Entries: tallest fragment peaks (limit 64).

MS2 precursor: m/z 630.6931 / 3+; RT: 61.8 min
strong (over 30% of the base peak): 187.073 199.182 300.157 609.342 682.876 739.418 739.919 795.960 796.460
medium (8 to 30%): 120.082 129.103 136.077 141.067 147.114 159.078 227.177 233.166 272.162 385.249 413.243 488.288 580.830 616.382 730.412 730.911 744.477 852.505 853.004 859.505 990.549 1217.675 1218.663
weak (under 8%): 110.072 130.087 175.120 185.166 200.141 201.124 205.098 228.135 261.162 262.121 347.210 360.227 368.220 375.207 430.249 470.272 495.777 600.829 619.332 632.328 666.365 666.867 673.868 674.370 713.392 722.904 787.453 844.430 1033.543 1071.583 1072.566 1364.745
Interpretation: GELIIFGGLMDKKQNVK
Confidence in the match: 99%
Chemical formula: C85H144N22O24S | Calculated mass: 1889.0445 Da | Precursor mass error: +6.9 ppm | Explained intensity: 88% | Bond coverage: 13 of 16 | Protein match: F-box only protein 42 (FBXO42, Q6P3S6) | Protein's organism: Homo sapiens
Peak annotations: 120.08: imm F, 129.10: y1-H2O, 130.09: y1-NH3, 147.11: y1, 159.08: a2, 187.07: b2, 199.18: internal LI-CO, 205.10: internal FG, 227.18: internal LI, 228.14: internal GGL, 233.17: internal IF-CO, 261.16: internal IF, 262.12: internal FGG, 272.16: a3, 300.16: b3, 360.23: y3, 375.21: internal IFGG, 385.25: a4, 413.24: b4, 470.27: y4-H2O, 488.29: y4, 495.78: y8++, 580.83: y10++, 600.83: y11-NH3++, 609.34: y11++, 616.38: y5, 673.87: y12-H2O++, 674.37: y12-H2O++ M+1, 682.88: y12++, 730.41: b7, 730.91: y13-NH3++, 739.42: y13++, 739.92: y13++ M+1, 744.48: y6, 787.45: y14-NH3++, 795.96: y14++, 796.46: y14++ M+1, 852.51: y15++, 853.00: y15++ M+1, 859.51: y7, 990.55: y8, 1217.68: y11, 1364.75: y12

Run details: Derived from Homo sapiens. Proteins were subjected to digestion with trypsin. Fragmentation mode: HCD.